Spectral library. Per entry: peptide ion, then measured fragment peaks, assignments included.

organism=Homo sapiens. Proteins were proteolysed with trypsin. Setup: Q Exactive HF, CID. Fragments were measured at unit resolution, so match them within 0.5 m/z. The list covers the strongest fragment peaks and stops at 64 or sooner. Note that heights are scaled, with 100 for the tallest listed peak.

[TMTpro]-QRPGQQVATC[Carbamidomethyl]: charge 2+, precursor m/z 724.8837
280.1 [11] "y2" | 351.1 [4] "y3"
433.3 [11] "b1" | 436.3 [5]
486.3 [7] | 491.9 [7]
500.4 [27] | 510.1 [4]
535.8 [22] | 541.3 [5]
547.3 [7] | 549.9 [46] "b7^2"
550.6 [4] | 571.5 [6]
572.3 [7] "b2-NH3" | 585.4 [71] "b8^2"
589.4 [24] "b2" | 590.2 [4] "b2 iso1"
594.2 [4] | 613.8 [31]
622.0 [12] | 626.9 [16]
635.9 [100] "b9^2" | 644.9 [13]
670.5 [4] | 672.3 [3]
675.9 [5] | 679.5 [9]
692.9 [5] | 694.0 [7]
701.9 [7] | 702.9 [12]
703.9 [5] | 707.1 [13]
708.1 [5] | 716.2 [61] "p-H2O^2"
743.4 [4] "b4" | 764.0 [5]
860.4 [24] "y8" | 871.5 [9] "b5"
982.6 [3] "b6-NH3" | 999.6 [11] "b6"
1016.5 [14] "y9" | 1070.6 [7] "a7"
1081.6 [6] "b7-NH3" | 1098.6 [22] "b7"
1141.6 [5] "a8" | 1152.6 [5] "b8-NH3"
1169.7 [26] "b8" | 1170.7 [4] "b8 iso1"
1219.6 [7] | 1270.7 [9] "b9"
1271.6 [4] "b9 iso1" | 1274.6 [3]
1275.6 [3] | 1276.6 [4]
1287.6 [7] | 1288.6 [25]
1289.6 [26] | 1290.6 [23]
1291.6 [45] | 1292.6 [20]
1293.6 [40] | 1294.7 [12]
Certainty: 99%

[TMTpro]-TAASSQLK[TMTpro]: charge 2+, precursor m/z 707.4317
230.2 [8] | 305.2 [7]
388.2 [11] | 406.2 [22] "b1"
451.3 [69] "y1" | 452.2 [8] "y1 iso1"
477.3 [22] "b2" | 494.3 [36]
517.3 [8] | 548.4 [32] "b3"
564.4 [26] "y2" | 565.3 [8] "y2 iso1"
592.9 [9] | 617.4 [10] "b4-H2O"
635.4 [19] "b4" | 637.3 [11]
654.0 [10] | 654.9 [10]
658.6 [9] | 662.4 [7]
663.4 [9] | 664.4 [10]
671.5 [9] | 672.4 [8]
674.5 [11] "y3-H2O" | 675.5 [40]
676.4 [7] | 677.2 [10]
678.0 [8] | 679.4 [10]
681.1 [8] | 685.5 [21]
689.4 [88] | 690.4 [40]
692.4 [15] "y3" | 698.6 [100] "p-H2O^2"
722.4 [9] "b5" | 777.4 [8]
779.5 [22] "y4" | 832.4 [9] "b6-H2O"
850.4 [26] "b6" | 866.5 [36] "y5"
920.5 [14] "y6-NH3" | 921.5 [67]
937.5 [24] "y6" | 963.6 [56] "b7"
964.5 [10] "b7 iso1" | 980.4 [13]
981.4 [13] | 982.3 [13]
1008.6 [30] "y7" | 1009.5 [8] "y7 iso1"
1109.7 [14] | 1181.6 [8]
1182.6 [9] | 1184.6 [23]
1252.7 [22] | 1253.7 [89]
1254.7 [51] | 1255.7 [42]
1256.7 [70] | 1257.7 [42]
1258.7 [61] | 1259.7 [19]
Certainty: 99%

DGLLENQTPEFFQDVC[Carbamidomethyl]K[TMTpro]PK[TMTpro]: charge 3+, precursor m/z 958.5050
491.0 [3] "y3^2" | 528.2 [2] "b5"
548.4 [13] "y2" | 549.5 [2] "y2 iso1"
570.7 [5] | 571.4 [1]
620.6 [3] "y5^2" | 625.4 [2]
642.4 [2] | 677.9 [3] "y6^2"
734.0 [1] | 742.1 [4] "y7^2"
752.4 [2] | 753.3 [4] "b7-NH3"
754.4 [1] "b7-NH3 iso1" | 764.5 [1]
766.4 [1] | 767.6 [2]
770.3 [5] "b7" | 771.5 [2] "b7 iso1"
783.0 [2] "y14^3" | 809.4 [2]
815.5 [10] "y8^2" | 816.5 [2]
825.7 [3] | 835.5 [2]
836.4 [2] | 837.3 [2]
853.5 [5] "b8-H2O" | 854.4 [10] "b8-NH3"
855.3 [3] "b8-NH3 iso1" | 863.5 [4]
871.4 [13] "b8" | 872.4 [4] "b8 iso1"
889.2 [6] "y9^2" | 894.5 [2]
906.2 [1] | 914.5 [2]
922.6 [1] | 926.6 [2]
934.9 [1] | 940.5 [12] "a9"
941.5 [4] | 946.9 [5]
993.8 [2] | 1002.2 [100] "y11^2"
1003.3 [7] | 1004.1 [2]
1044.0 [1] | 1052.7 [32] "y12^2"
1053.7 [3] | 1054.6 [1]
1099.0 [2] | 1107.9 [4]
1116.8 [7] "y13^2" | 1154.6 [4] "b17-H2O^2"
1155.5 [2] | 1163.8 [5] "b17^2"
1164.8 [3] | 1173.8 [16] "y14^2"
1229.3 [4] "y15-H2O^2" | 1238.3 [6] "y15^2"
1244.6 [2] | 1455.7 [1]
Certainty: 99%

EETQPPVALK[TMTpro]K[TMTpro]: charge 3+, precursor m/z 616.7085
230.1 [5] | 259.1 [2] "b2"
341.2 [2] | 342.1 [3]
418.3 [3] | 442.4 [16] "y2^2"
451.3 [10] "y1" | 452.2 [11]
453.2 [3] | 454.5 [84] "y7^3"
455.7 [5] | 456.4 [2]
470.2 [9] "b4-H2O" | 471.2 [3]
488.2 [10] "b4" | 489.3 [6]
491.2 [3] | 497.3 [3]
499.0 [16] "y3^2" | 520.6 [3]
521.4 [2] | 525.2 [2]
531.0 [8] | 534.6 [32] "y4^2"
563.6 [2] | 564.3 [4]
565.1 [7] | 566.1 [2]
567.2 [4] "b5-H2O" | 568.0 [2]
572.1 [2] | 582.2 [5]
583.9 [2] "y5^2" | 585.2 [50] "b5"
586.1 [4] "b5 iso1" | 586.9 [3]
591.2 [6] | 594.2 [3]
595.0 [2] | 599.3 [7]
600.4 [3] | 604.9 [9]
608.1 [13] | 632.7 [13] "y6^2"
633.6 [2] | 680.9 [60] "y7^2"
681.6 [100] | 699.8 [5]
701.3 [2] | 727.9 [2]
745.6 [2] | 746.3 [2]
763.4 [3] "b7-H2O" | 764.4 [2]
781.4 [3] "b7" | 782.3 [4]
795.9 [4] | 852.4 [2] "b8"
1072.6 [2] | 1073.5 [2]
1075.6 [3] | 1076.6 [4]
1077.6 [2] | 1078.6 [3]
Certainty: 99%